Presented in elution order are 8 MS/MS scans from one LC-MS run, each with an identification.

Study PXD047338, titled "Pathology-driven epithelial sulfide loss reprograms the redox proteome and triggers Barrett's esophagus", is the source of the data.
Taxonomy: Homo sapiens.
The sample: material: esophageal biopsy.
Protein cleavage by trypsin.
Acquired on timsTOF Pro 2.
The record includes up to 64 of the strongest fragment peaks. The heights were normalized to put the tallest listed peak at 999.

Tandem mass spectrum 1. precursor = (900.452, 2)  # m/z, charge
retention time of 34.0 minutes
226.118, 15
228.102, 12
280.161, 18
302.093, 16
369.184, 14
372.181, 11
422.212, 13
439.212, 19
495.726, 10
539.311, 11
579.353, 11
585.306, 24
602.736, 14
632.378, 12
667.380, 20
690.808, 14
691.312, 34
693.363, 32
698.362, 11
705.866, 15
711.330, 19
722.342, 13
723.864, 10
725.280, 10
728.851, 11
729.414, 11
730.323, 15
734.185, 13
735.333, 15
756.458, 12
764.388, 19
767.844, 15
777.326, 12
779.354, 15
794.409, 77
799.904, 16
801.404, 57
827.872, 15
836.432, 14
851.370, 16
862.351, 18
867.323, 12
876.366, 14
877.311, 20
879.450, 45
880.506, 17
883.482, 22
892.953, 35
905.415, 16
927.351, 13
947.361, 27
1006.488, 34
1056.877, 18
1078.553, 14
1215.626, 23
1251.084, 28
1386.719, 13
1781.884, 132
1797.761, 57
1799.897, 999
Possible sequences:
1) EGDIAVHGVQPGVHEAGK (prob. 0.90)
Marked peaks: precursor = 1799.90, y(8) = 794.41, b(10) = 1006.49, y(14)++ = 693.36, y(12) = 1215.63, b(3) = 302.09, b(8) = 779.35, y(11) = 1078.55, b(7) = 722.34

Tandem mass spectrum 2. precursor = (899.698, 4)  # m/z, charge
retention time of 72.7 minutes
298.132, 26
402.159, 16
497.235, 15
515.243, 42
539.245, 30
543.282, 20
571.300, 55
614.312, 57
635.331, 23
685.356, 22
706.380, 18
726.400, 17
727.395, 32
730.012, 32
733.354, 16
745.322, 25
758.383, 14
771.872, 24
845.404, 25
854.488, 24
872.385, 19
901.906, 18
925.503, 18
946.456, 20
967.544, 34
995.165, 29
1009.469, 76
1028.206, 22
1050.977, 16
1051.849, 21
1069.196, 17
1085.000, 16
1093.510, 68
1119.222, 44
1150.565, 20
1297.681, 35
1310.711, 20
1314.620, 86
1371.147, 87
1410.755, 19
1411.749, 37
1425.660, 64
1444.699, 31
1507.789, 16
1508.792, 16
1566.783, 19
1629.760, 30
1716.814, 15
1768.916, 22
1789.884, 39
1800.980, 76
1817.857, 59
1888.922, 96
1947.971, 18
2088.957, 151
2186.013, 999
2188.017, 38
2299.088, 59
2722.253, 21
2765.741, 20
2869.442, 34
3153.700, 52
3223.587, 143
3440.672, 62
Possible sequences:
1) GVSEAAVLKPSEELPAEATSSVEPEKDSGSAAEAPR (prob. 0.99)
Marked peaks: y(22) = 2186.01, y(21) = 2088.96, y(32) = 3223.59, y(19) = 1888.92, y(27)++ = 1371.15, y(13) = 1314.62, y(20)++ = 1009.47, y(22)++ = 1093.51, y(14)-H2O = 1425.66, y(23) = 2299.09, y(18) = 1817.86, b(7) = 614.31, b(6) = 515.24, b(13) = 1297.68, b(8) = 727.40, y(16) = 1629.76, y(9) = 845.40, y(15)++ = 771.87, y(5) = 543.28, b(14) = 1410.76, b(15) M+1 = 1508.79, y(22)-NH3++ = 1085.00, b(15) = 1507.79, b(6)-H2O = 497.24, y(17) = 1716.81, y(8) = 758.38

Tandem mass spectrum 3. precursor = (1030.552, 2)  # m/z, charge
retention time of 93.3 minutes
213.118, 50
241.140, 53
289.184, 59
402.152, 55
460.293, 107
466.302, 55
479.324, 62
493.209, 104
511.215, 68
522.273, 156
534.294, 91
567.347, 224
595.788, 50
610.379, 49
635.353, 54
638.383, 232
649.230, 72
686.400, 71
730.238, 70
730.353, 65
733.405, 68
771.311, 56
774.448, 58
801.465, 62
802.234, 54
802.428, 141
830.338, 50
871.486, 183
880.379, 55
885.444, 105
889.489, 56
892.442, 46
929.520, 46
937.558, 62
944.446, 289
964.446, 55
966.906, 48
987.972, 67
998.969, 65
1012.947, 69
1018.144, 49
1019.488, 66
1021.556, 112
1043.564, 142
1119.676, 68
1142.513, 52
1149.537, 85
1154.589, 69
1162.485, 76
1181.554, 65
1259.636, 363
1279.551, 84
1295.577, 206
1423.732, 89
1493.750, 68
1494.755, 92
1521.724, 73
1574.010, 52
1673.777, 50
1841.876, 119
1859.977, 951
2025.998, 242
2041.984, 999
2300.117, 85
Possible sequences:
1) VTPAVVAYSENEEIVGLAAK (prob. 0.90)
Marked peaks: y(18) = 1859.98, y(12) = 1259.64, b(7) = 638.38, b(6) = 567.35, y(10) = 1043.56, precursor-H2O++ = 1021.56, y(14) M+1 = 1494.76, y(11)-H2O = 1154.59, y(14) = 1493.75, b(8) = 801.47, y(3) = 289.18, y(9) = 929.52

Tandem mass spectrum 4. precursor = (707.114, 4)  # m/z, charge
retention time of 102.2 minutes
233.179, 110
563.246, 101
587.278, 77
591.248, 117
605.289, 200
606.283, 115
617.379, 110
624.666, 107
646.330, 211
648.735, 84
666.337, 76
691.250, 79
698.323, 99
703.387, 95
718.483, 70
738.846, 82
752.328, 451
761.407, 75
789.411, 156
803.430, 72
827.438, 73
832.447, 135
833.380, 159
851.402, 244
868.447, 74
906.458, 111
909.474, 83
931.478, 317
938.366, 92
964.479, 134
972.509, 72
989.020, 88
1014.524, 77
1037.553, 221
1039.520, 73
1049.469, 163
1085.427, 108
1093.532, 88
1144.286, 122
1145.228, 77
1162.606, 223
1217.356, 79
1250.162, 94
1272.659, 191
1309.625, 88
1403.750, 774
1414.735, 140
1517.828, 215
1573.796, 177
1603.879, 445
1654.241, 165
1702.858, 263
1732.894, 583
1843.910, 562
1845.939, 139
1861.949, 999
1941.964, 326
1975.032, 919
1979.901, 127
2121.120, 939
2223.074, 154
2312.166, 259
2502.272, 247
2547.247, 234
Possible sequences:
1) FLESQM(+15.99)VIEESILQSDKALTDREK (prob. 0.90)
Marked peaks: y(16) = 1861.95, y(17) = 1975.03, y(12) = 1403.75, y(15) = 1732.89, b(6) = 752.33, y(14) = 1603.88, y(16)++ = 931.48, b(7) = 851.40, y(22)-H2O = 2547.25, y(10) = 1162.61, y(18)++ = 1037.55, b(5) = 605.29, y(11)-H2O = 1272.66, b(7)-H2O = 833.38, y(7) = 832.45, b(8) = 964.48, b(9) = 1093.53, b(5)-H2O = 587.28, y(6) = 761.41

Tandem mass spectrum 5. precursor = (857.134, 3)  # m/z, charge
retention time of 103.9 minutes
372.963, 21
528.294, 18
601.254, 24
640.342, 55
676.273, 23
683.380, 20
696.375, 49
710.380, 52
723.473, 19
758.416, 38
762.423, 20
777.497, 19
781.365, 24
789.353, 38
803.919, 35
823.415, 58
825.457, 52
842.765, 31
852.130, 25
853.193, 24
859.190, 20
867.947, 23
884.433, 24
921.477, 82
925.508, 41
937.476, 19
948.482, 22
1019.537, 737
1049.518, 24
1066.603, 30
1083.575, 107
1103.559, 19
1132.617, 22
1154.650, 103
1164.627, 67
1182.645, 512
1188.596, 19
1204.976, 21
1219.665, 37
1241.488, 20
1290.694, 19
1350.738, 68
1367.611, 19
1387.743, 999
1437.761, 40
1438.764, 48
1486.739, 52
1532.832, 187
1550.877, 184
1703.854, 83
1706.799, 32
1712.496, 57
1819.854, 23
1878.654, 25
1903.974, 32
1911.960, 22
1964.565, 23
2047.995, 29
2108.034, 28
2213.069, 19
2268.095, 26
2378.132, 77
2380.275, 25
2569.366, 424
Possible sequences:
1) VKASGPGLNTTGVPASLPVEFTIDAK (prob. 0.90)
Marked peaks: y(13) = 1387.74, y(9) = 1019.54, b(13) = 1182.65, precursor = 2569.37, b(17)-H2O = 1532.83, b(17) = 1550.88, b(12) = 1083.58, a(13) = 1154.65, y(18)-H2O++ = 921.48, b(15) = 1350.74, b(13)-H2O = 1164.63, y(7) = 823.42, b(14)++ = 640.34, b(16)-H2O++ = 710.38, b(16) M+1 = 1438.76, b(10) = 925.51, b(16) = 1437.76, y(11) = 1219.67, y(10) = 1132.62, y(12) = 1290.69

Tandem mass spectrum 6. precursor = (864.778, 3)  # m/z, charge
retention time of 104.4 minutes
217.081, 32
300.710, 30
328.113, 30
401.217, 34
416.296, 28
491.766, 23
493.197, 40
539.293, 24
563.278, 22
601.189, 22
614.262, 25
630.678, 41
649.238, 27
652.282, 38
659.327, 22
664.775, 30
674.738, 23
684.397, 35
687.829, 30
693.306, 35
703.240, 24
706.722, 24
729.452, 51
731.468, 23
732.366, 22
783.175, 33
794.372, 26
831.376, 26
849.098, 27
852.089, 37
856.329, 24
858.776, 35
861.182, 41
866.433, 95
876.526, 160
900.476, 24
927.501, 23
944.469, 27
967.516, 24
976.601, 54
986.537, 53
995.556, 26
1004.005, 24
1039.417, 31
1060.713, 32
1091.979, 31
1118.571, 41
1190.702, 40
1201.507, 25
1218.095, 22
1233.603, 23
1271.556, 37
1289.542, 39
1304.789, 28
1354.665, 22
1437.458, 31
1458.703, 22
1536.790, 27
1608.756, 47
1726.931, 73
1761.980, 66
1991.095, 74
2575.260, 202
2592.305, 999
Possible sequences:
1) ESEEENLNKSEISQVFEIALKR (prob. 0.90)
Marked peaks: precursor = 2592.31, y(7) = 876.53, y(15) = 1761.98, y(17)-NH3++ = 986.54, y(6) = 729.45, b(11) = 1289.54, precursor-H2O+++ = 858.78, b(12)-NH3++ = 693.31, b(2) = 217.08, b(3)-H2O = 328.11, y(5)++ = 300.71, y(3) = 416.30

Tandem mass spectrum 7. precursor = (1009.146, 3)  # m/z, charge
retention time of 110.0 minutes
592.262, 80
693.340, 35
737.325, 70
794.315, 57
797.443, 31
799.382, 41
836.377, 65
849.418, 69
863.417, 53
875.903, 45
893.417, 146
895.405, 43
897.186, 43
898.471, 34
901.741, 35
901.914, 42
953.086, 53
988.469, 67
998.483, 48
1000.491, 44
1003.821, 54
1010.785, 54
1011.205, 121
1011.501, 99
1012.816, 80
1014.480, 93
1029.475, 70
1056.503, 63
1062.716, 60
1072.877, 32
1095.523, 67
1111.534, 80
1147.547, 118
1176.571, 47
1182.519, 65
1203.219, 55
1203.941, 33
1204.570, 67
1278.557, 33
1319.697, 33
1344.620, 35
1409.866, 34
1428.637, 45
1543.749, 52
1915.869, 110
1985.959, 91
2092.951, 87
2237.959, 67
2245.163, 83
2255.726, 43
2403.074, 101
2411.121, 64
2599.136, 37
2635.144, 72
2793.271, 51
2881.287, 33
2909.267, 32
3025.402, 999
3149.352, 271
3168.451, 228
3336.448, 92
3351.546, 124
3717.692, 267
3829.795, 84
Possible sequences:
1) SKDVVDYSEENFAIVFAAM(+15.99)GVNM(+15.99)ETAR (prob. 0.90)
Marked peaks: precursor = 3025.40, y(8) = 893.42, b(22) = 2403.07, b(18) = 1985.96, y(6) = 737.33, b(20)++ = 1095.52, y(11) = 1182.52, y(7) = 836.38, y(25)-NH3 = 2793.27, y(13) = 1428.64, b(14)++ = 799.38

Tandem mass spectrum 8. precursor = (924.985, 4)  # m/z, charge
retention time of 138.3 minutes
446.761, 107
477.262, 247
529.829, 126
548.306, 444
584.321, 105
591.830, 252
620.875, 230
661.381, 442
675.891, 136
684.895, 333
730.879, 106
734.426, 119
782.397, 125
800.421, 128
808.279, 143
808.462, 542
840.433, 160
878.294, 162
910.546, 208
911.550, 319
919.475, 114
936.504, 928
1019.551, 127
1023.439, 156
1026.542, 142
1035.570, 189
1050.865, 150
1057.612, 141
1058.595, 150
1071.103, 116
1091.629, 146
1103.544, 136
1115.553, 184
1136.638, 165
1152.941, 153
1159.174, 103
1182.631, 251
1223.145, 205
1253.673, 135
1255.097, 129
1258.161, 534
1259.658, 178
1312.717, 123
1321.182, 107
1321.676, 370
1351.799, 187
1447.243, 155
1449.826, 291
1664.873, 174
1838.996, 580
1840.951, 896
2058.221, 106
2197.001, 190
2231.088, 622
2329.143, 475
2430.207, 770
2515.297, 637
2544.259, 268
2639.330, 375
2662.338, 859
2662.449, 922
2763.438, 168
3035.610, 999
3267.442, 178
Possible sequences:
1) AGLTLKPQTFPLTVTNRPM(+15.99)M(+15.99)DVAFVQFLASVSGK (prob. 0.90)
Marked peaks: y(9) = 936.50, b(24) = 2662.34, y(22) = 2430.21, b(23) = 2515.30, y(8) = 808.46, b(23)++ = 1258.16, y(21) = 2329.14, y(6) = 548.31, y(7) = 661.38, b(13)++ = 684.90, b(14)-H2O = 1449.83, y(11)++ = 591.83, y(11) = 1182.63, y(5) = 477.26, b(9) = 910.55, y(10) = 1035.57, y(20)++ = 1115.55, b(11)-H2O = 1136.64, b(10) = 1057.61, b(13)-H2O++ = 675.89, y(12) = 1253.67, b(21)+++ = 782.40, b(14)++ = 734.43, y(9)-NH3 = 919.48, b(9)-H2O++ = 446.76